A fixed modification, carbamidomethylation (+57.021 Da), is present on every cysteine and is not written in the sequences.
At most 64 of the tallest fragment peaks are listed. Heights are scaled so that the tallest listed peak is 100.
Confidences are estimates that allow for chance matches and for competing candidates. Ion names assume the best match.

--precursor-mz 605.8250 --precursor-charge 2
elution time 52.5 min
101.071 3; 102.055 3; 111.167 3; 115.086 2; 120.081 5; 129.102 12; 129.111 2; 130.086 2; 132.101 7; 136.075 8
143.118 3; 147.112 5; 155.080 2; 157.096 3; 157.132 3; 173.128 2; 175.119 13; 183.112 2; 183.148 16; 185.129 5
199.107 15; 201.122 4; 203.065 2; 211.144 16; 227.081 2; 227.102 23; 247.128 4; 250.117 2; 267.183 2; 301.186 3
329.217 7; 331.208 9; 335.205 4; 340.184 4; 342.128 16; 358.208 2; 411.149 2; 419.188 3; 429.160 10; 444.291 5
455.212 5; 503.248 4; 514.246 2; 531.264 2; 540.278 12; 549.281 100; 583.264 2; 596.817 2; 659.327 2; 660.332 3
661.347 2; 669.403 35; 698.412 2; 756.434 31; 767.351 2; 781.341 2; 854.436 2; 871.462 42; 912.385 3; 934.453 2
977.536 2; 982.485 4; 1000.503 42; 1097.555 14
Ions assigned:
mz,ion
175.119,y1
331.208,y3
444.291,y4
669.403,y6
335.205,y6++
756.434,y7
871.462,y8
1000.503,y9
1097.555,y10
549.281,y10++
211.144,b2
340.184,b3
455.212,b4
767.351,b7
854.436,y8-NH3
982.485,y9-H2O
540.278,y10-H2O++
183.148,a2
596.817,p-H2O++
129.102,int. GV-CO
157.096,int. GV
199.107,int. PE-CO
203.065,int. DS
227.102,int. PE
342.128,int. PED
429.160,int. PEDS
101.071,imm Q
102.055,imm E
Rank 1: LPEDSPQLGVR
Estimated confidence: secure
Modifications: none | Elemental formula: C52H87N15O18 | Calculated monoisotopic mass: 1209.6354 Da | Error: +0.1 ppm | Bond coverage: 8 of 10 | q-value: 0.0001 | Precursor neutral mass: 1209.635 Da | Order taken from the database: P6-Q7, G9-V10

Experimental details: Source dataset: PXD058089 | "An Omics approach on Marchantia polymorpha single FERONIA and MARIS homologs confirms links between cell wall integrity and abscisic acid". Origin (species): Marchantia polymorpha. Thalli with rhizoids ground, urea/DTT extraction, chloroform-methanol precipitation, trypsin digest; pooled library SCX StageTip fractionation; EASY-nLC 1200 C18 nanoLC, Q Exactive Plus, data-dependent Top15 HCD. Sample conditions: run type: fraction series; material: thallus with rhizoids; pooled conditions: Tak-1, Tak-2, Mpfer-1, Mpmri-1; extract: strong cation exchange fractionation; fraction: SCX fraction 6. Protein cleavage by trypsin. Instrument: Q Exactive Plus, HCD.